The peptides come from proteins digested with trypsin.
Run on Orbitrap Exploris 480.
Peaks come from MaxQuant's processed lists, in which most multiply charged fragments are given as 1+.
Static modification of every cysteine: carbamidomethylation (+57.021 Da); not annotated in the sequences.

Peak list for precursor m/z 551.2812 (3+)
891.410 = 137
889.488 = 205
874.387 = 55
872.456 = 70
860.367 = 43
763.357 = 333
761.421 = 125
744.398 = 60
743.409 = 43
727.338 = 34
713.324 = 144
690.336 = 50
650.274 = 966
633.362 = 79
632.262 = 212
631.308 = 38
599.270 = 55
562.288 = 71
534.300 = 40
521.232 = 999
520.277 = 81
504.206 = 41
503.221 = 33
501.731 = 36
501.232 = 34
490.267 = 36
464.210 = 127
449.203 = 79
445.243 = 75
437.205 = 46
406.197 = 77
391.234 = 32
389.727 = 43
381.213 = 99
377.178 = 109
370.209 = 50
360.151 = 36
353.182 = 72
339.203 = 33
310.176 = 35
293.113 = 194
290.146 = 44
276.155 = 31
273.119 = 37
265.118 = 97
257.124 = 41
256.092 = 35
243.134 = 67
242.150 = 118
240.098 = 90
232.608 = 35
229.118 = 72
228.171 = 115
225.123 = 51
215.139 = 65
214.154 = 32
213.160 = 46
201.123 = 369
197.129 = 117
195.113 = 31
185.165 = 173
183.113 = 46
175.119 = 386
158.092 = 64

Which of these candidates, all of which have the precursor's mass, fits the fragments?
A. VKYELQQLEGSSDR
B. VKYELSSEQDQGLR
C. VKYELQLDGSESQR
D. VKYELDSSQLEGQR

A = VKYELQQLEGSSDR.

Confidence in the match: 0.99
Assignments: y1 at 175.119 | y2 at 290.146 | y3 at 377.178 | y4 at 464.210 | y4(2+) at 232.608 | y5 at 521.232 | y6 at 650.274 | y7 at 763.357 | y8 at 891.410 | y11(2+) at 631.308 | b2 at 228.171 | b3 at 391.234 | b4 at 520.277 | b5 at 633.362 | b6 at 761.421 | b6(2+) at 381.213 | b7(2+) at 445.243 | y1-NH3 at 158.092 | y2-NH3 at 273.119 | y3-NH3 at 360.151 | y5-H2O at 503.221 | y5-NH3 at 504.206 | y6-H2O at 632.262 | y8-NH3 at 874.387 | y8-H2O(2+) at 437.205 | y9-H2O(2+) at 501.232 | y9-NH3(2+) at 501.731 | b6-H2O at 743.409 | b6-NH3 at 744.398 | b7-NH3 at 872.456 | int. LQ-CO at 214.154 | int. EL-CO at 215.139 | int. EL-H2O at 225.123 | int. LQ at 242.150 | int. EL at 243.134 | int. QQ at 257.124 | int. YE-CO at 265.118 | int. YE at 293.113 | int. LQQ at 370.209 | int. YEL at 406.197